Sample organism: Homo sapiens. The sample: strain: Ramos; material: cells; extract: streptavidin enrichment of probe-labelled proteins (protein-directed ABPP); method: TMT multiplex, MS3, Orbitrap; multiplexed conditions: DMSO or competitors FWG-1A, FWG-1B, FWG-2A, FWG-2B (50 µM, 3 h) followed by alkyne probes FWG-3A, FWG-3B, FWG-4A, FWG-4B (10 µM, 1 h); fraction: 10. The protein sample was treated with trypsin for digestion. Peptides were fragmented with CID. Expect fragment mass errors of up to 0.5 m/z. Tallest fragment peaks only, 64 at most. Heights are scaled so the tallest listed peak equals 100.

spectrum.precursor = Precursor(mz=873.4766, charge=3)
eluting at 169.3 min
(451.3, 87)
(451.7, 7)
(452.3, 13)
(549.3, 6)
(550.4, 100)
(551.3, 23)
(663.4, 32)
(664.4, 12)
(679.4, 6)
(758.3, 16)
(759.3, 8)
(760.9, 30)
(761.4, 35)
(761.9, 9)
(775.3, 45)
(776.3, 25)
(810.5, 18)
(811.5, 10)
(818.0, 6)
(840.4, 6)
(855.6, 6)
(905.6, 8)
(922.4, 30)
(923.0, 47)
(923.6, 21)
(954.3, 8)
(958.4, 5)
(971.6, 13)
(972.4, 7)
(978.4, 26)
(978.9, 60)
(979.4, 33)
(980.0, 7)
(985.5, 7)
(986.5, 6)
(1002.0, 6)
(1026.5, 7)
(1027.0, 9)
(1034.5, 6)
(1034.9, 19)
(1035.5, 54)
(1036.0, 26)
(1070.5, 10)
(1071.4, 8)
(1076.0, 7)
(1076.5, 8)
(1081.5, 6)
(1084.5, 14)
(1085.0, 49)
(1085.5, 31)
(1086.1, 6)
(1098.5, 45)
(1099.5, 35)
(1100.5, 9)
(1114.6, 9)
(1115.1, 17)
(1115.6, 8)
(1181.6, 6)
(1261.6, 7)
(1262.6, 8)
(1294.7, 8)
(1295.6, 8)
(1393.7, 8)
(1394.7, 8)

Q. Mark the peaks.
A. y_2 550.4 | y_1 451.3 | b_17^2 978.9 | b_18^2 1035.5 | b_19^2 1085.0 | y_13^2 923.0 | b_7 775.3 | b_10 1098.5 | b_10 M+1 1099.5 | y_10^2 761.4 | y_3 663.4 | b_7 M+1 776.3 | y_2 M+1 551.3 | y_4 810.5 | y_17^2 1115.1 | b_7-NH3 758.3 | y_3 M+1 664.4 | y_4 M+1 811.5 | b_7-NH3 M+1 759.3 | b_11 1261.6 | b_9 985.5 | b_10-NH3 1081.5 | y_15^2 1002.0

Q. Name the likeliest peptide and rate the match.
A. {"YNLPESAPLIYNSFAQFLVK[+304.2071]": "secure"}